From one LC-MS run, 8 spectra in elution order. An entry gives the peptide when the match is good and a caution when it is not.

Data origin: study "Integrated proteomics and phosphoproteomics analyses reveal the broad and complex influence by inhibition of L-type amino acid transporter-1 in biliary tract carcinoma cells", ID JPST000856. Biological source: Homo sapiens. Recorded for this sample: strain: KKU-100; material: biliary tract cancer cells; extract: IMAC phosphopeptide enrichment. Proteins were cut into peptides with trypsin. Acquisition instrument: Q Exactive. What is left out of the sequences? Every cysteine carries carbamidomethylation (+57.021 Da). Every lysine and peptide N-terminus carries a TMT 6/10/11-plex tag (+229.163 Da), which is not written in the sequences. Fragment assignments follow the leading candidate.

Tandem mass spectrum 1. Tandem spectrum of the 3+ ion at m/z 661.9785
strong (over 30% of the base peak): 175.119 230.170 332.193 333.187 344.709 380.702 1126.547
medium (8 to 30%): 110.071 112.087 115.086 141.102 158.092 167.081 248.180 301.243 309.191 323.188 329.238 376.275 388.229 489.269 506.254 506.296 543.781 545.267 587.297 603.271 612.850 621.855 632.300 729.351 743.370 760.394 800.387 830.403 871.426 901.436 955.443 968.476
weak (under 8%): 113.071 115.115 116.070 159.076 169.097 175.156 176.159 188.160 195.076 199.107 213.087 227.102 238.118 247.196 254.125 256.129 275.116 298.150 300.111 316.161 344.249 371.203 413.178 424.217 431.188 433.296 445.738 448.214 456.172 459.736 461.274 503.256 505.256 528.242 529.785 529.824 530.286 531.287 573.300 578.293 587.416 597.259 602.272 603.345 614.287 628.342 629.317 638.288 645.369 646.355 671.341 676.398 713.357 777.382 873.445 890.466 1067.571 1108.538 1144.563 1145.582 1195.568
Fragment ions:
175.119: y1 +R
333.187: y3 +GT
448.214: y4 +D
545.267: y5 +P
632.300: y6 +S
329.238: b1 +V
489.269: b2 +C
645.369: b3 +R
323.188: b3 2+
760.394: b4 +N(+0.98)
380.702: b4 2+
158.092: y1-NH3
316.161: y3-NH3
431.188: y4-NH3
528.242: y5-NH3
614.287: y6-H2O
713.357: y7-H2O
800.387: y8-H2O
871.426: y9-H2O
968.476: y10-H2O
1126.547: y12-H3PO4
628.342: b3-NH3
743.370: b4-NH3
578.293: b9-H3PO4 2+
671.341: b11-H3PO4 2+
777.382: b13-H3PO4 2+
301.243: a1
461.274: a2
629.317: p-H3PO4 3+
141.102: internal AP-CO
159.076: internal AS
169.097: internal AP
213.087: internal PD
238.118: internal PAS-H2O
256.129: internal PAS
112.087: Imm-R-NH3
230.170: cleaved tag
Best match: VCRN(+0.98)S(+79.97)APASVSPDGTR
Conf.: high, 90%
Runners-up: -
Matched intensity: 51% | Precursor neutral mass: 1982.914 Da | Stretches of unproven order: S5-V10, G14-T15

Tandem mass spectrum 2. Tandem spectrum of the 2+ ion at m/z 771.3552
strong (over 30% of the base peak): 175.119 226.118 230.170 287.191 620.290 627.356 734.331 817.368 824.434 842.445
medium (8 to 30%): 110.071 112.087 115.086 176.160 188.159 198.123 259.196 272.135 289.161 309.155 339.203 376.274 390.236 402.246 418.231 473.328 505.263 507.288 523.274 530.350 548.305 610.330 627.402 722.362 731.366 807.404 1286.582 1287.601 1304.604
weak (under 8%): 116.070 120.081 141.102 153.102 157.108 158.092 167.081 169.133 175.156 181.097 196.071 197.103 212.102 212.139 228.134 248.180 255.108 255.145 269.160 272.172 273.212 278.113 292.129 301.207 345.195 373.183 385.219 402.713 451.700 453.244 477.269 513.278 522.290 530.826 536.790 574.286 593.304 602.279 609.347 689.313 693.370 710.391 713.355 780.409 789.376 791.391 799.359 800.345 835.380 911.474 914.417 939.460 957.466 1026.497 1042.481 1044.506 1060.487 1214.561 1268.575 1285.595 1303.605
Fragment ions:
175.119: y1 +R
289.161: y2 +N
402.246: y3 +L
627.356: y5 +PQ
842.445: y7 +NT
957.466: y8 +N(+0.98)
287.191: b1 +G
418.231: b2 +M
157.108: y1-H2O
158.092: y1-NH3
272.135: y2-NH3
385.219: y3-NH3
513.278: y4-NH3
610.330: y5-NH3
710.391: y6-H2O
824.434: y7-H2O
939.460: y8-H2O
1026.497: y9-H3PO4
602.279: b4-H3PO4
817.368: b6-H3PO4
914.417: b7-H3PO4
1042.481: b8-H3PO4
259.196: a1
390.236: a2
722.362: p-H3PO4 2+
339.203: internal PQL
453.244: internal PQLN
112.087: Imm-R-NH3
230.170: cleaved tag
Best match: GMS(+79.97)N(+0.98)NTPQLNR
Conf.: high, 90%
Runners-up: -
Matched intensity: 49% | Precursor neutral mass: 1540.696 Da | Stretches of unproven order: N5-T6, P7-Q8

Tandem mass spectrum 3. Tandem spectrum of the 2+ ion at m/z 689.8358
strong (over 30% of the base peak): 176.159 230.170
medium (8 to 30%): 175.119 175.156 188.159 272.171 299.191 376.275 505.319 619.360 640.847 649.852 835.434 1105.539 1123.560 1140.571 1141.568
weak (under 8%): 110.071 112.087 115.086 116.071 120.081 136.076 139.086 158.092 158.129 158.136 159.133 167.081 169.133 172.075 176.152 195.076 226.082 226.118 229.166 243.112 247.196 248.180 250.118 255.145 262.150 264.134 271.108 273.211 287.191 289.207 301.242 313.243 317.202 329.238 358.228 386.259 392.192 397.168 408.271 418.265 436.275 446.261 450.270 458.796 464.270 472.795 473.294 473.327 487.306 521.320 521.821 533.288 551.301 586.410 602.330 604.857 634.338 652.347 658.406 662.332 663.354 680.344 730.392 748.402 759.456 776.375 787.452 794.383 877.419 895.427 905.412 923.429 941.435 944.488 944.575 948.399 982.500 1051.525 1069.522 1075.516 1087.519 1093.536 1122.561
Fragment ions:
376.275: y1 +K
505.319: y2 +E
619.360: y3 +N
748.402: y4 +E
835.434: y5 +S
982.500: y6 +F
397.168: b1 +S(+79.97)
487.306: y2-H2O
602.330: y3-NH3
730.392: y4-H2O
446.261: b2-H3PO4
533.288: b3-H3PO4
662.332: b4-H3PO4
776.375: b5-H3PO4
905.412: b6-H3PO4
640.847: p-H3PO4 2+
120.081: Imm-F
230.170: cleaved tag
Best match: S(+79.97)FSENEK
Conf.: very high, 98%
Runners-up: -
Matched intensity: 35% | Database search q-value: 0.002 | Precursor neutral mass: 1377.657 Da | Stretches of unproven order: none

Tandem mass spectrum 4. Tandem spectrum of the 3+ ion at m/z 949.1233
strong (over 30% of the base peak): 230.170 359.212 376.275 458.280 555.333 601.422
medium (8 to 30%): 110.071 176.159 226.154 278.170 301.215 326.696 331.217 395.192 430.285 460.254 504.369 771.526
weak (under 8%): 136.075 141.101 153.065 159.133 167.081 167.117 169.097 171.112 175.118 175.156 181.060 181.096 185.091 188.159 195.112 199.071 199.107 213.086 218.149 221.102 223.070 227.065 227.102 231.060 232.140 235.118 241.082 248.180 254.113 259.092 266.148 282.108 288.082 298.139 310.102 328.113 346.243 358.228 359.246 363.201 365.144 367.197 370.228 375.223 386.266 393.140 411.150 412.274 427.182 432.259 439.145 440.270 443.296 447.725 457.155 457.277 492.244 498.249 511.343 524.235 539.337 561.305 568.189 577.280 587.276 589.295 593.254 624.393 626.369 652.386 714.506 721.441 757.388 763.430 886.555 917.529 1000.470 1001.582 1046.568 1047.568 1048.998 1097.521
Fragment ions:
175.118: y1 +R
359.212: b1 +E
458.280: b2 +V
555.333: b3 +P
652.386: b4 +P
440.270: b2-H2O
331.217: a1
430.285: a2
624.393: a4
136.075: Imm-Y
230.170: cleaved tag
Best match: EVPPPYDM(+15.99)KAYYGRS(+79.97)VDFR picked at isotope +1
Conf.: very low, 15%
Runners-up: EVPPPY(+79.97)DM(+15.99)KAYYGRSVDFR picked at isotope +1 (very low, 10%); EVPPPYDM(+15.99)KAYY(+79.97)GRSVDFR picked at isotope +1 (very low, 5%); EVPPPYDM(+15.99)KAY(+79.97)YGRSVDFR picked at isotope +1 (very low, 5%)
Too few site-determining ions to place the modification firmly.
Precursor neutral mass: 2844.348 Da (M+1 peak)

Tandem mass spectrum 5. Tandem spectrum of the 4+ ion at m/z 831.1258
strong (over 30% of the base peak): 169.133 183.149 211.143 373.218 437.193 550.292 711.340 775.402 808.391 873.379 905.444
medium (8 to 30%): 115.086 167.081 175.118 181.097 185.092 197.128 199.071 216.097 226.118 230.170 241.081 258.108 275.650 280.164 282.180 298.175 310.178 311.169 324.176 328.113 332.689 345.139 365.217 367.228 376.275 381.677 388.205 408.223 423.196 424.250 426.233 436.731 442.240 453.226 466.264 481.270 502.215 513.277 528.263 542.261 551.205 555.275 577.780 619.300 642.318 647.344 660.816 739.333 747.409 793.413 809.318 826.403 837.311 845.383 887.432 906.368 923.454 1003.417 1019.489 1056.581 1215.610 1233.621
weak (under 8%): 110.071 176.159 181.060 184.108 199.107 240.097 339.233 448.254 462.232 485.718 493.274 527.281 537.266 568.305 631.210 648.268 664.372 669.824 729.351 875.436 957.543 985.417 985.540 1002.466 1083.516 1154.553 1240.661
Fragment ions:
175.118: y1 +R
373.218: y3 +PT
367.228: b1 +H
424.250: b2 +G
481.270: b3 +G
648.268: b4 +S(+79.97)
873.379: b6 +PQ
437.193: b6 2+
485.718: b7 2+ +P
1083.516: b8 +L
542.261: b8 2+
1154.553: b9 +A
577.780: b9 2+
442.240: y4-H3PO4
513.277: y5-H3PO4
642.318: y6-H3PO4
729.351: y7-H3PO4
809.318: y7-H2O
826.403: y8-H3PO4
906.368: y8-H2O
923.454: y9-H3PO4
1003.417: y9-H2O
462.232: y9-H3PO4 2+
502.215: y9-H2O 2+
1233.621: y12-H3PO4
550.292: b4-H3PO4
275.650: b4-H3PO4 2+
647.344: b5-H3PO4
324.176: b5-H3PO4 2+
775.402: b6-H3PO4
388.205: b6-H3PO4 2+
436.731: b7-H3PO4 2+
985.540: b8-H3PO4
493.274: b8-H3PO4 2+
1056.581: b9-H3PO4
619.300: b10-H3PO4 2+
669.824: b11-H3PO4 2+
339.233: a1
845.383: a6
167.081: internal PS-H2O
169.133: internal PV-CO
181.097: internal TP-H2O
183.149: internal PL-CO
185.092: internal PS
197.128: internal PV
199.107: internal TP
211.143: internal PL
216.097: internal SQ
226.118: internal PQ
240.097: internal QE-H2O
258.108: internal QE
280.164: internal PLS-H2O
282.180: internal PLA
298.175: internal PLS
311.169: internal PVN
345.139: internal SQE
408.223: internal PVNP
426.233: internal PLSQ
555.275: internal PLSQE
110.071: Imm-H
230.170: cleaved tag
Best match: HGGS(+79.97)PQPLAT(+79.97)TPLSQEPVNPPSEAS(+79.97)PTR
Conf.: low, 55%
Runners-up: HGGS(+79.97)PQPLATT(+79.97)PLSQEPVNPPSEAS(+79.97)PTR (low, 40%)
Too few site-determining ions to place the modification firmly.
Precursor neutral mass: 3320.474 Da

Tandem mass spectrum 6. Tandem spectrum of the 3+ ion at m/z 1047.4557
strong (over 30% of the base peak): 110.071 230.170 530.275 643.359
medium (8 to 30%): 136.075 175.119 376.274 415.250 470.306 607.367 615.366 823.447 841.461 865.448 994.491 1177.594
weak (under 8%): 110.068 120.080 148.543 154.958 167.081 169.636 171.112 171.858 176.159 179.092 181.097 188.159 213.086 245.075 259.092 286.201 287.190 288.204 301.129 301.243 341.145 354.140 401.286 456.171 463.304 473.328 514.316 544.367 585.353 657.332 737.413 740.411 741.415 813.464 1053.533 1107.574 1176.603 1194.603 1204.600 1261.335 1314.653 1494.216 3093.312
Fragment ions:
175.119: y1 +R
288.204: y2 +L
401.286: y3 +L
287.190: b1 +G
415.250: b2 +Q
530.275: b3 +D
643.359: b4 +L
740.411: b5 +P
841.461: b6 +T
1053.533: b8 +PD
470.306: y4-H3PO4
607.367: y5-H3PO4
865.448: y7-H3PO4
994.491: y8-H3PO4
1107.574: y9-H3PO4
1194.603: y10-H3PO4
823.447: b6-H2O
615.366: a4
813.464: a6
213.086: internal PD
259.092: internal EE
341.145: internal PDQ
456.171: internal PDQD
110.071: Imm-H
136.075: Imm-Y
230.170: cleaved tag
741.415: b5 iso1
Best match: GQDLPTPDQDNGY(+79.97)HSLEEEHS(+79.97)LLR picked at isotope +1
Conf.: high, 90%
Runners-up: GQDLPTPDQDNGYHS(+79.97)LEEEHS(+79.97)LLR picked at isotope +1 (very low, 5%)
Too few site-determining ions to place the modification firmly.
Matched intensity: 73% | Precursor neutral mass: 3139.345 Da (M+1 peak) | Stretches of unproven order: P7-D8, Q9-S21

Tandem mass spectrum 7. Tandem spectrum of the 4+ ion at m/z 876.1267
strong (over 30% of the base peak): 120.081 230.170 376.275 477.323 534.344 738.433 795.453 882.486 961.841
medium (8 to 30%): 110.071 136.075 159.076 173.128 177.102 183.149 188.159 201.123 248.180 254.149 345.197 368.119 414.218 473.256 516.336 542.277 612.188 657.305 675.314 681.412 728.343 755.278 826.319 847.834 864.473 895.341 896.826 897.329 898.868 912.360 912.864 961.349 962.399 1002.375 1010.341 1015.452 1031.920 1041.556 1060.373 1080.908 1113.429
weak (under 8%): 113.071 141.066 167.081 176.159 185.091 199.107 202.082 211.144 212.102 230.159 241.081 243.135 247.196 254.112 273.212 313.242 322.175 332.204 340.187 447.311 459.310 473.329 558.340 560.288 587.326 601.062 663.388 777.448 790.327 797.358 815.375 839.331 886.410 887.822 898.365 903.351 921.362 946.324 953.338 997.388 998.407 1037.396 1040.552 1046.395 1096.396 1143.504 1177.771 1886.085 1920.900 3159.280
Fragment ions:
376.275: y1 +K
477.323: y2 +T
534.344: y3 +G
681.412: y4 +F
738.433: y5 +G
795.453: y6 +G
882.486: y7 +S
1040.552: y9 +SA
345.197: b1 +D
755.278: b4 +S(+79.97)QD
826.319: b5 +A
1113.429: b8 +SAE
1010.341: b15 2+
459.310: y2-H2O
230.159: y2-H2O 2+
516.336: y3-H2O
332.204: y4-H2O 2+
777.448: y6-H2O
864.473: y7-H2O
414.218: b2-H3PO4
542.277: b3-H3PO4
657.305: b4-H3PO4
728.343: b5-H3PO4
815.375: b6-H3PO4
895.341: b6-H2O
886.410: b7-H3PO4
1015.452: b8-H3PO4
1096.396: b8-NH3
1143.504: b9-H3PO4
896.826: b14-H3PO4 2+
961.349: b15-H3PO4 2+
1046.395: b17-H3PO4 2+
141.066: internal AS-H2O
159.076: internal AS
173.128: internal SL-CO
201.123: internal SL
202.082: internal SGG
368.119: internal DHD
110.071: Imm-H
120.081: Imm-F
230.170: cleaved tag
897.329: b14-H3PO4 2+ iso1
1041.556: y9 iso1
Best match: DS(+79.97)QDASAEQS(+79.97)DHDDEVASLASASGGFGTK picked at isotope +1
Conf.: very high, 99%
Runners-up: -
Matched intensity: 63% | Precursor neutral mass: 3500.478 Da (M+1 peak) | Stretches of unproven order: S2-D4, S6-E8, Q9-E15, V16-A20, S21-A22

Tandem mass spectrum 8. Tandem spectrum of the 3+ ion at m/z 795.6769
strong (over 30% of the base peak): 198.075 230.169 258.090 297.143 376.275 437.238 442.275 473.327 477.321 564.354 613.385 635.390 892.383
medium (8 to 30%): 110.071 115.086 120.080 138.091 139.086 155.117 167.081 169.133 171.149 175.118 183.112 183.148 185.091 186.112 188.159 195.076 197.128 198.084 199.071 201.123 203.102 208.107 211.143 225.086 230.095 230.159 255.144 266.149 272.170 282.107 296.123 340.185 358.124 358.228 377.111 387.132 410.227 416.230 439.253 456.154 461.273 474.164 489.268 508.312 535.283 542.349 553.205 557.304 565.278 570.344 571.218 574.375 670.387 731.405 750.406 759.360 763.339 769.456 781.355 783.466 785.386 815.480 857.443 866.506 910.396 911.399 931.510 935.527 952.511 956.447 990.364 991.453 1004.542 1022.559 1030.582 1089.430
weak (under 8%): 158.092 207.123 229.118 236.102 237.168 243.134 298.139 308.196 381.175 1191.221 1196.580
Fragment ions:
175.118: y1 +R
272.170: y2 +P
442.275: y4 +AV
557.304: y5 +D
670.387: y6 +L
769.456: y7 +V
866.506: y8 +P
358.228: b2 +AG
489.268: b3 +M
158.092: y1-NH3
255.144: y2-NH3
935.527: y9-H3PO4
1022.559: y10-H3PO4
759.360: b6-H3PO4
461.273: a3
230.169: cleaved tag
Best match: AGMS(+79.97)SNQS(+79.97)ISS(+79.97)PVLDAVPR
Conf.: low, 45%
Runners-up: AGMSS(+79.97)NQS(+79.97)ISS(+79.97)PVLDAVPR (very low, 35%)
Too few site-determining ions to place the modification firmly.
Precursor neutral mass: 2384.009 Da